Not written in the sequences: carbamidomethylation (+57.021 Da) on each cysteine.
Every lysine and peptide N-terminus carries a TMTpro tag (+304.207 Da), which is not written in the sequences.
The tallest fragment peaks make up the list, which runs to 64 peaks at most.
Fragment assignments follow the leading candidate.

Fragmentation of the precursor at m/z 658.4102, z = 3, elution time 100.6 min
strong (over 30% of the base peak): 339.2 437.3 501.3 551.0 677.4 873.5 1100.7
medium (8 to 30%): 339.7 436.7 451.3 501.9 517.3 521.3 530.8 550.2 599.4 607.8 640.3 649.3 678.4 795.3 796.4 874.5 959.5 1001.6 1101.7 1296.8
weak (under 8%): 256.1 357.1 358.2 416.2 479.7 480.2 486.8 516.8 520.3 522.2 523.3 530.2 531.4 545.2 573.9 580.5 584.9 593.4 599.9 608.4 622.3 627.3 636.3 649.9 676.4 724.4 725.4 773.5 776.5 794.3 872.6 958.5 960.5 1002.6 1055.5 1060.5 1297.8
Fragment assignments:
y1 +K 451.3
y2 +E 580.5
y3 +P 677.4
y3^2+ 339.2
y4 +V 776.5
y5 +P 873.5
y5^2+ 437.3
y6^2+ +V 486.8
b4 773.5
b5 +V 872.6
b6 +E 1001.6
b6^2+ 501.3
b7 +V 1100.7
b7^2+ 551.0
b8^2+ +P 599.4
b9 +V 1296.8
y3 isotope 678.4
y5 isotope 874.5
b6 isotope 1002.6
b9 isotope 1297.8
Best hit: LLELVEVPVPEK (99%)
Precursor error: -0.9 ppm; Bond coverage: 8 of 11; Organism: Streptomyces formicae; Stretches of unproven order: L1-L4

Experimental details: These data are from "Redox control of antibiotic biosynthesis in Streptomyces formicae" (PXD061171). The sample was sourced from Streptomyces formicae. The sample: material: whole-cell biomass; medium: SFM agar; time: 5 days growth. enzyme=trypsin. The instrument was Orbitrap Eclipse, and the fragmentation method was CID. Fragment tolerance: 0.5 m/z.